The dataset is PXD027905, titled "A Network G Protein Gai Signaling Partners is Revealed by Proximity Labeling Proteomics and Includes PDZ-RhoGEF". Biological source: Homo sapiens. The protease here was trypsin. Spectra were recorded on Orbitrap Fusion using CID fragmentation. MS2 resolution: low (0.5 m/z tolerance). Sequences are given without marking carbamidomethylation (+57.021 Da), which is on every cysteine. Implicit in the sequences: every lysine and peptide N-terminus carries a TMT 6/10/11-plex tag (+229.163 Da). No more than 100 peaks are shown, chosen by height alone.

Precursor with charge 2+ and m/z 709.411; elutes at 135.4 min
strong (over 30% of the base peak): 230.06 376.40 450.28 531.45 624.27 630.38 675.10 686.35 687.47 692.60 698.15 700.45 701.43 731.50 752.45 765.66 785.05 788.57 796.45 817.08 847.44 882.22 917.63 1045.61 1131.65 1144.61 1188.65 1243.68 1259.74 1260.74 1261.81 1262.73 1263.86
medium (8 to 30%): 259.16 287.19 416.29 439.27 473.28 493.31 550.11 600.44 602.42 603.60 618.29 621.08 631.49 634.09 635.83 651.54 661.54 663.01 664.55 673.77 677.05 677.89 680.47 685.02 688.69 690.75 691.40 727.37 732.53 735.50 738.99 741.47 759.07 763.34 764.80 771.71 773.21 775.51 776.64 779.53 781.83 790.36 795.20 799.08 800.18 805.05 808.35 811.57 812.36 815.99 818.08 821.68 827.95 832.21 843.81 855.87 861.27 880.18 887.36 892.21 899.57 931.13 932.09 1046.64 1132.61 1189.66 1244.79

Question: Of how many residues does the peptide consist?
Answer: 10 residues long.

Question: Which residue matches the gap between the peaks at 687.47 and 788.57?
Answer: Gap: 101.10 | Match: threonine (T) | Residue mass: 101.05

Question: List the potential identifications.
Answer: GPFVTWQVVR
Probability correct: 99%
Alternative assignments: none

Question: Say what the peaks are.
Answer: [(700.45, "p-H2O^2"), (687.47, "y5"), (1131.65, "y9"), (731.50, "b5"), (788.57, "y6"), (1144.61, "b8"), (630.38, "b4"), (1243.68, "b9"), (1045.61, "b7"), (531.45, "b3"), (917.63, "b6"), (287.19, "b1"), (1244.79, "b9 13C"), (1046.64, "b7 13C"), (1132.61, "y9 13C"), (631.49, "b4 13C"), (602.42, "a4"), (899.57, "b6-H2O"), (259.16, "a1"), (732.53, "b5 13C")]

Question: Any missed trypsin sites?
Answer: Zero.

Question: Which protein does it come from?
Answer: General transcription factor 3C polypeptide 1 (GTF3C1, Q12789), residues 1289 to 1298.

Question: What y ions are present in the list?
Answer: y5, y6 and y9.